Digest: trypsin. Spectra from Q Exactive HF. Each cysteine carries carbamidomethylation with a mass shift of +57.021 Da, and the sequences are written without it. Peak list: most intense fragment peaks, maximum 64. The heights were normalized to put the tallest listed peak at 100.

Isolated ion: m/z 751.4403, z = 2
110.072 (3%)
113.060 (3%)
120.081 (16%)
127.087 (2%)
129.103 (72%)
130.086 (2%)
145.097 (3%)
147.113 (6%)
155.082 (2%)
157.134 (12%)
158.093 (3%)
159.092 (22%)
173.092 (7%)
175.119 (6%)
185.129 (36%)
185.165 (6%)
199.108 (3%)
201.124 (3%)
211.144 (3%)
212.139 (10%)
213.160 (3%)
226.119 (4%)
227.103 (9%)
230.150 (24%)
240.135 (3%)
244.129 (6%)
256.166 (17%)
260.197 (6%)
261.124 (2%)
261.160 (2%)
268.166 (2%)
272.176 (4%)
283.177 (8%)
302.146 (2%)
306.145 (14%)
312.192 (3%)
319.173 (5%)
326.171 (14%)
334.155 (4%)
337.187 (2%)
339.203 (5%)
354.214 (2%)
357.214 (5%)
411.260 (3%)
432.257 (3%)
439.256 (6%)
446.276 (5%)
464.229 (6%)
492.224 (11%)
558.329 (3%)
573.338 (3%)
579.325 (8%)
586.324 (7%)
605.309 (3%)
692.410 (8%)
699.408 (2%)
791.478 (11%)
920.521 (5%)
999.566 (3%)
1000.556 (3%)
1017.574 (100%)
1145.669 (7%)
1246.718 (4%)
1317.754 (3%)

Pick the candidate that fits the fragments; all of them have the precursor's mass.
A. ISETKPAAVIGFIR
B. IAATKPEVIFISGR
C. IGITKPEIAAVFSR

Option: B; peptide: IAATKPEVIFISGR.

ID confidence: firm
Labelled peaks: 175.119: y1; 319.173: y3; 432.257: y4; 579.325: y5; 692.410: y6; 791.478: y7; 920.521: y8; 1017.574: y9; 1145.669: y10; 573.338: y10^2+; 1246.718: y11; 1317.754: y12; 185.129: b2; 256.166: b3; 357.214: b4; 158.093: y1-NH3; 302.146: y3-NH3; 999.566: y9-H2O; 1000.556: y9-NH3; 339.203: b4-H2O; 157.134: a2; 145.097: internal AT-CO; 155.082: internal AT-H2O; 173.092: internal AT; 185.165: internal VI-CO; 199.108: internal PE-CO; 201.124: internal IS; 212.139: internal TK-H2O; 213.160: internal VI; 226.119: internal AAT-H2O; 227.103: internal PE; 230.150: internal TK; 244.129: internal AAT; 261.160: internal IF; 326.171: internal PEV; 439.256: internal PEVI; 586.324: internal PEVIF; 699.408: internal PEVIFI; 120.081: Imm-F